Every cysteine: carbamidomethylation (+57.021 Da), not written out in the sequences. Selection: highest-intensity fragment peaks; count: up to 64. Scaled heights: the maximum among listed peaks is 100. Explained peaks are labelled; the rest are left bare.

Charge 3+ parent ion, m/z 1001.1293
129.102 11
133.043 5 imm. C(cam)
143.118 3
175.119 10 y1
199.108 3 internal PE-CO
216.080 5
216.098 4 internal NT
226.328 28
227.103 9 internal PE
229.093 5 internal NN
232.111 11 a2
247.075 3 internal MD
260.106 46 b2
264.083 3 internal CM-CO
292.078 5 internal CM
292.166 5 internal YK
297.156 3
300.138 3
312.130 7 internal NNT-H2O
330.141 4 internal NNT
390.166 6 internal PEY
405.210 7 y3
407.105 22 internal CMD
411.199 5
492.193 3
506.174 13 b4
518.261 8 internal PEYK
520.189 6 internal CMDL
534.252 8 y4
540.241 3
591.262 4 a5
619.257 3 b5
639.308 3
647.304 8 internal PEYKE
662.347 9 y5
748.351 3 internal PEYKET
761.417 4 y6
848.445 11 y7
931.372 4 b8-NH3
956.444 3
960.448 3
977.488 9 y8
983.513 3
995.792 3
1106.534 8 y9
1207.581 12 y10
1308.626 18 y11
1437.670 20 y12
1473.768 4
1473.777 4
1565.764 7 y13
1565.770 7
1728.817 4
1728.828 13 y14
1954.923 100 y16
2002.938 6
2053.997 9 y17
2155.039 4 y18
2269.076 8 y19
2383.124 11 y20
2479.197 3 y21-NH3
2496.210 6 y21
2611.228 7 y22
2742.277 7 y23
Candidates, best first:
#1 VCMDLNNTVPEYKETTEESVKETER | 0.99
Formula: C124H201N33O49S2
Matched intensity: 82%
Observed mass: 3000.366 Da
Residues the ladder does not order: V1-C2, P10-E11, T23-E24

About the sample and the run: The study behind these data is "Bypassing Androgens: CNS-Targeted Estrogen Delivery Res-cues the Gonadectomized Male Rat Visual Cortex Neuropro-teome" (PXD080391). Organism(s): Rattus norvegicus. Recorded for this sample: strain: Brown Norway; material: visual cortex; treatment: orchiectomy. The protein sample was treated with trypsin for digestion. MS used: Orbitrap Exploris 480.